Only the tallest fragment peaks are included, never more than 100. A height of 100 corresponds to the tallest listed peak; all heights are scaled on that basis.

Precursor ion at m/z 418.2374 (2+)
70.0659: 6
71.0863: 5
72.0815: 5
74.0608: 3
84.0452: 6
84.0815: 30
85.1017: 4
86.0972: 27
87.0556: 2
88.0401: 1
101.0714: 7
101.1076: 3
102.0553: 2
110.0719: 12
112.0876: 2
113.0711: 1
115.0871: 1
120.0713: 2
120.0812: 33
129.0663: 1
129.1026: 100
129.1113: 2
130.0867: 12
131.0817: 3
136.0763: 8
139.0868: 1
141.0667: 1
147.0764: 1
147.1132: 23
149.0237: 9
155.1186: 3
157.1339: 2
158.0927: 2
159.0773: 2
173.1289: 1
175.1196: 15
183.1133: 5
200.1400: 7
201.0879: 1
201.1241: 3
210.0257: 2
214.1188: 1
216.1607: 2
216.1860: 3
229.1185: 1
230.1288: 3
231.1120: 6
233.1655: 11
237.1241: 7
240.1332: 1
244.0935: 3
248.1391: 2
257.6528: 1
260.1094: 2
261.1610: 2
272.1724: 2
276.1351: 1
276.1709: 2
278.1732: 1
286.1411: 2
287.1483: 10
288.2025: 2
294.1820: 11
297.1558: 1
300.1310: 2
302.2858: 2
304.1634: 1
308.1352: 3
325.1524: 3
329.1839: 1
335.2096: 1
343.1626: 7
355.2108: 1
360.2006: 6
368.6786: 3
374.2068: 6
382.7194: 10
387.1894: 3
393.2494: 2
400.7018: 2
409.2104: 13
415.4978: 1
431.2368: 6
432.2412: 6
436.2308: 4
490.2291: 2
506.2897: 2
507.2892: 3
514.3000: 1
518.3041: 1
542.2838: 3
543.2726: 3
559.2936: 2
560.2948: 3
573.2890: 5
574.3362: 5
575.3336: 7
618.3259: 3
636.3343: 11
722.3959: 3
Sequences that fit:
* AKENVFK	98%
Calculated monoisotopic mass: 834.4600 Da
Error: +0.4 ppm
Explained intensity: 50%
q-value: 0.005
Protein: Uncharacterized protein (Esi_0011_0154, D8LCQ4)
Position in protein: 478-484
Species: Ectocarpus siliculosus
Precursor neutral mass: 834.460 Da
Residues whose order the peaks leave open: none
Annotation:
129.10 → y(1)-H2O
120.08 → immonium F
84.08 → immonium K-NH3
147.11 → y(1)
130.09 → y(1)-NH3
636.33 → y(5)
294.18 → y(2)
382.72 → y(6)++
200.14 → b(2)
343.16 → internal ENV
84.05 → immonium E-H2O
374.21 → y(6)-NH3++
183.11 → b(2)-NH3
72.08 → immonium V
618.33 → y(5)-H2O
325.15 → internal ENV-H2O
507.29 → y(4)
101.11 → immonium K
276.17 → y(2)-H2O
102.06 → immonium E
490.23 → internal ENVF
87.06 → immonium N
393.25 → y(3)
329.18 → b(3)

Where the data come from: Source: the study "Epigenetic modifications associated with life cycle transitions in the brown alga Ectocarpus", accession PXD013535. The sample was prepared from Ectocarpus siliculosus. The sample: strain: Ec32; material: histones from isolated nuclei; extract: acid-extracted histones, SDS-PAGE gel band, protease digest. Protease used: trypsin. Spectra were recorded on Q Exactive HF-X using HCD fragmentation.